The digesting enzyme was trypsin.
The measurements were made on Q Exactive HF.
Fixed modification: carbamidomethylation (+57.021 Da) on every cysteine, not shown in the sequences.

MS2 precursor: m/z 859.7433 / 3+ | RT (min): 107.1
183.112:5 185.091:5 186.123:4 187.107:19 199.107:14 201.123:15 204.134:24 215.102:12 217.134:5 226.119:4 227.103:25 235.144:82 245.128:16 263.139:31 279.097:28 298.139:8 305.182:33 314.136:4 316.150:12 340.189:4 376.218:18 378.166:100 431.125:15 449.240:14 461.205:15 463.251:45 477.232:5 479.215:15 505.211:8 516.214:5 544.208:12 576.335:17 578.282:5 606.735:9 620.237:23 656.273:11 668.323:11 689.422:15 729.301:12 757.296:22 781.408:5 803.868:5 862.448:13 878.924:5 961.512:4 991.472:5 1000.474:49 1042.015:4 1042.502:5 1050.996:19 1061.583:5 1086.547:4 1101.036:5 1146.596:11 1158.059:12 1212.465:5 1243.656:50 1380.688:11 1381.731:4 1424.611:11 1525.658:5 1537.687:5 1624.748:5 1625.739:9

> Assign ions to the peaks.
y2 +GK: 204.134
y3 +T: 305.182
y4 +A: 376.218
y5 +S: 463.251
y6 +L: 576.335
y7 +L: 689.422
y12: 1146.596
y13 +P: 1243.656
y19^2: 1000.474
y20^2 +T: 1050.996
b2 +VY: 263.139
b3 +D: 378.166
b4 +V: 477.232
b5 +T: 578.282
y2-H2O: 186.123
y2-NH3: 187.107
y19-H2O^2: 991.472
b2-H2O: 245.128
a2: 235.144
a4: 449.240
VT-H2O internal: 183.112
TP internal: 199.107
VT internal: 201.123
DV internal: 215.102
YD internal: 279.097
DVT-H2O internal: 298.139
DVT internal: 316.150
YDVT internal: 479.215
PFME internal: 505.211
PFMED internal: 620.237
PFMEDH internal: 757.296

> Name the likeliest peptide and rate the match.
VYDVTPFMEDHPGGDEVLLSATGK
P(correct): 0.99
Other possibilities: -

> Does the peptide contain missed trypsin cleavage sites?
Missed cleavages: none.

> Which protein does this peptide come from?
Cytochrome b5 heme-binding domain-containing protein (GLYMA_06G133300, K7KUV3), residues 91 to 114; number of other genes with the same peptide: 3.